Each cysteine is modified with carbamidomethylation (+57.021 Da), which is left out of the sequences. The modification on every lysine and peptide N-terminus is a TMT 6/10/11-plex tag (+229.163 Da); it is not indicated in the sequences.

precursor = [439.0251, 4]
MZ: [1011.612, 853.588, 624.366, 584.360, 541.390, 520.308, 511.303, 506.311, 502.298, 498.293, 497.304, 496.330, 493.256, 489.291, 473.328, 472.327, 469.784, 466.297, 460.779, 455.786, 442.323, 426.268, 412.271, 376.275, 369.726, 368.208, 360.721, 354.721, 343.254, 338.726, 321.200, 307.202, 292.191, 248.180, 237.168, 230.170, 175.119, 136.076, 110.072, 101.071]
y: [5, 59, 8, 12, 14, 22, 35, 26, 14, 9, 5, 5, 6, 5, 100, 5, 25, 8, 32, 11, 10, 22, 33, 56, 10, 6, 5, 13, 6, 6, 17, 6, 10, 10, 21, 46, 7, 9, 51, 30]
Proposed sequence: RPASPISTIQPK, probability 0.99
PTMs: only the fixed ones
Molecular formula: C73[13C]8H139N19[15N]2O21
Theoretical neutral mass: 1752.0663 Da
Cleavages seen: 7 of 11
From protein: Complement component C8 gamma chain (C8G, P07360)
Residues: 28-39
Protein's organism: Homo sapiens
Measured neutral mass: 1752.071 Da
Explained peaks: 101.071 imm. Q; 230.170 intact tag; 237.168 y2²⁺; 321.200 b4²⁺; 360.721 b5-H2O²⁺; 369.726 b5²⁺; 376.275 y1; 426.268 b6²⁺; 460.779 b7-H2O²⁺; 466.297 b2-NH3; 469.784 b7²⁺; 473.328 y2; 511.303 b8-H2O²⁺; 520.308 b8²⁺; 584.360 y3-NH3; 624.366 b4-NH3

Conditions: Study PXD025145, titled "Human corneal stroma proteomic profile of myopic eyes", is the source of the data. Species: Homo sapiens. Lenticule stroma pooled, SDT lysis, FASP trypsin digestion, TMT labelling (6 channels), high-pH reversed-phase fractionation; nano-LC C18, Q Exactive positive mode, data-dependent top-10 HCD. Sample details: run type: fraction series; material: corneal stroma tissue (surgical lenticule); clinical group: myopia; tmt channels: low myopia (3 pools) and high myopia (3 pools); fraction: fraction 14. Proteins were cut into peptides with trypsin. Spectra from Q Exactive, fragmentation method HCD.